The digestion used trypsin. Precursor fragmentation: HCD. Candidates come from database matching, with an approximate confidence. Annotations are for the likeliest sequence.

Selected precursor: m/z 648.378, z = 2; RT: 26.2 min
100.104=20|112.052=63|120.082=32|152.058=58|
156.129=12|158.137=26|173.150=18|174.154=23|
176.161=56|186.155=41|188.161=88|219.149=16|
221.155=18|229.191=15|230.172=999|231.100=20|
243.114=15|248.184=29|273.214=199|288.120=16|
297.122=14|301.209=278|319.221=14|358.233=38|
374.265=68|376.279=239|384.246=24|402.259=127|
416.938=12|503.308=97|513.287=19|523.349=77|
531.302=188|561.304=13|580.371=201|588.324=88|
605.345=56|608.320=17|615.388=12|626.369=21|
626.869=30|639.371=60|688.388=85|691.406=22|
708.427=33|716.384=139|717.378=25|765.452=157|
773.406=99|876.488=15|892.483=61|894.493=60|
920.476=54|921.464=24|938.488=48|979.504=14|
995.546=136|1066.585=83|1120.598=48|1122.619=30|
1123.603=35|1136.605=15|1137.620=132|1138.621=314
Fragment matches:
230.17 → whole tag
301.21 → b1
376.28 → y1
580.37 → y3
273.21 → a1
531.30 → b3
765.45 → y5
716.38 → b5
995.55 → y7
402.26 → b2
773.41 → b6
503.31 → a3
588.32 → b4
688.39 → a5
523.35 → y2
374.27 → a2
892.48 → a7
894.49 → y6
639.37 → parent-H2O++
920.48 → b7
708.43 → y4
120.08 → imm(F)
384.25 → b2-H2O
691.41 → y4-NH3
231.10 → internal TE
513.29 → b3-H2O
288.12 → internal TEG
876.49 → y6-H2O
Proposed peptide: (tmt)-ATEGQGFK(tmt) (secure)
PTMs: a TMT 6/10/11-plex tag on the N-terminus and a TMT 6/10/11-plex tag on K8
Matched intensity: 71%
Cleavages seen: 7 of 7
Measured neutral mass: 1294.741 Da
Residues whose order the peaks leave open: none